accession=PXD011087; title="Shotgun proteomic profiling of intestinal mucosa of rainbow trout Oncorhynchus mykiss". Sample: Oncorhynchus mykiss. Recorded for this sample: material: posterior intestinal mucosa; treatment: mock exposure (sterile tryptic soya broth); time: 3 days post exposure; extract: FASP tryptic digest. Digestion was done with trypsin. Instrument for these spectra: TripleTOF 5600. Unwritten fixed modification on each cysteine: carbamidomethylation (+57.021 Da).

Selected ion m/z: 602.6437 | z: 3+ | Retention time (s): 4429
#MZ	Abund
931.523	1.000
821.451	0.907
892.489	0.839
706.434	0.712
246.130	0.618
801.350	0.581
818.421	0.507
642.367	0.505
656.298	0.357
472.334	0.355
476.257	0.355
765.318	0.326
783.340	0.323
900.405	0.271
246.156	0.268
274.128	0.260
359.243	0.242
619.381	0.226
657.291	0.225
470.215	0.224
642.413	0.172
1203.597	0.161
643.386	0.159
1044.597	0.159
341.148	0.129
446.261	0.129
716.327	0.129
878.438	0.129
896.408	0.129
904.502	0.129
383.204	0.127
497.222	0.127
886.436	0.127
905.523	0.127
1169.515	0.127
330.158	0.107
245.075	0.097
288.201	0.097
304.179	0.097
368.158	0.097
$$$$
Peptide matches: {"GPWGSSTAGLADSFLLAR": "probable, 90%"}
Modifications: none
Formula: C81H124N22O25
Monoisotopic mass: 1804.9108 Da
Precursor error: -0.8 ppm
Matched intensity: 41%
Bond coverage: 8 of 17
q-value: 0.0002
Residues whose order the peaks leave open: G1-G9, A17-R18
Peak labels:
ion	m/z
y7	821.451
y8	892.489
y6	706.434
b9	801.350
y4	472.334
b9-H2O	783.340
y2	246.156
y3	359.243
y5	619.381
y10-H2O	1044.597
b13-H2O	1169.515